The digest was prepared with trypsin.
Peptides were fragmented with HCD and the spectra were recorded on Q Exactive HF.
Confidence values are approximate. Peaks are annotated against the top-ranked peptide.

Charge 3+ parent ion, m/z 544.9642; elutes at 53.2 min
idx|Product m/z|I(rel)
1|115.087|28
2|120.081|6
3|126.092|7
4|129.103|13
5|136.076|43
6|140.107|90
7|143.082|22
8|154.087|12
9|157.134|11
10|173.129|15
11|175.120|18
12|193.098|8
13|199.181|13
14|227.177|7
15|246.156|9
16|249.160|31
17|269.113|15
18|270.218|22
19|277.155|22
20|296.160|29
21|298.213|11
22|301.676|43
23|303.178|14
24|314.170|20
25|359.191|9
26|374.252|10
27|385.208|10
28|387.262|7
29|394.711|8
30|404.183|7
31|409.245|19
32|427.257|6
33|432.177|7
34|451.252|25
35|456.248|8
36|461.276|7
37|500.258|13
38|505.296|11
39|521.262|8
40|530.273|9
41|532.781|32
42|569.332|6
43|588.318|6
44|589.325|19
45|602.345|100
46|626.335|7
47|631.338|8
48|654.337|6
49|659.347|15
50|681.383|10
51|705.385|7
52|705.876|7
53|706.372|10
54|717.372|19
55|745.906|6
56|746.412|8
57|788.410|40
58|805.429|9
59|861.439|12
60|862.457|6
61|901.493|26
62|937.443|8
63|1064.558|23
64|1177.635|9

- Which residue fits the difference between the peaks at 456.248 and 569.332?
  Peak-to-peak difference 113.084; matches leucine or isoleucine (L/I), residue mass 113.084.

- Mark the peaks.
  602.35	y(5)
136.08	immonium Y
301.68	y(5)++
788.41	y(7)
532.78	y(9)++
249.16	int(LY-CO)
296.16	int(EK[+56.0262]-H2O)
115.09	a(2)
901.49	y(8)
451.25	y(8)++
1064.56	y(9)
270.22	int(K[+56.0262]L-CO)
143.08	b(2)
277.16	int(LY)
314.17	int(EK[+56.0262])
589.33	y(10)++
717.37	y(6)
409.25	int(EK[+56.0262]L-H2O)
175.12	y(1)
298.21	int(K[+56.0262]L)
505.30	y(4)
374.25	y(3)
681.38	y(11)++
385.21	int(AEK[+56.0262])
359.19	y(6)++
1177.64	y(10)
246.16	y(2)
394.71	y(7)++
746.41	y(12)++ 13C
456.25	b(4)
461.28	int(K[+56.0262]LY)
745.91	y(12)++
569.33	b(5)
427.26	int(EK[+56.0262]L)

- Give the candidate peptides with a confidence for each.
  - AAEK[+56.0262]LYLADPMKAR (high, 90%)